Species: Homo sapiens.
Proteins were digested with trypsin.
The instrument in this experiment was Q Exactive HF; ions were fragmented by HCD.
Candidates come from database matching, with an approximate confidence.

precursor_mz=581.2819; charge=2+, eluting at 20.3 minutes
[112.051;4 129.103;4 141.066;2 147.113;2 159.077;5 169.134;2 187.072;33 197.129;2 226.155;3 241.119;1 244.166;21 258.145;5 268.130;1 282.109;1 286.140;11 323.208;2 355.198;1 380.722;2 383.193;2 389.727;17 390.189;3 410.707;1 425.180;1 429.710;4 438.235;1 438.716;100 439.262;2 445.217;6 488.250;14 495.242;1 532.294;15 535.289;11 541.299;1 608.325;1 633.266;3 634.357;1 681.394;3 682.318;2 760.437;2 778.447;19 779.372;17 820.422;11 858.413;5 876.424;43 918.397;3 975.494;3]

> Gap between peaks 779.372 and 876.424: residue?
They sit 97.052 apart, and that matches proline (P) (residue mass 97.053).

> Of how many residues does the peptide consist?
Residue count: 10.

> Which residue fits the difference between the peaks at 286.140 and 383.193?
The two peaks differ by 97.053; this matches proline (P), residue mass 97.053.

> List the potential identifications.
#1 GEVPPKET(ph)PK: 99%

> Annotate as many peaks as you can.
129.103: y1-H2O
147.113: y1
159.077: a2
169.134: internal VP-CO
187.072: b2
197.129: internal VP
226.155: y2-H2O
244.166: y2
258.145: a3
268.130: b3-H2O
286.140: b3
323.208: internal PPK
355.198: a4
383.193: b4
389.727: y7-H3PO4++
390.189: y6++
425.180: y3
429.710: y7-H2O++
438.716: y7++
439.262: y8-H3PO4++
488.250: y8++
532.294: p-H3PO4++
633.266: internal PPKET(ph)
681.394: y6-H3PO4
682.318: y5
778.447: y7-H3PO4
779.372: y6
820.422: b8-H3PO4
858.413: y7-H2O
876.424: y7
918.397: b8
975.494: y8

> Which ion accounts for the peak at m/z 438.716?
What appears at m/z 438.716 is y7++, namely the last 7 residues (PPKETPK), charge 2+.

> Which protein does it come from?
MARCKS-related protein (MARCKSL1, P49006), residues 78 to 87.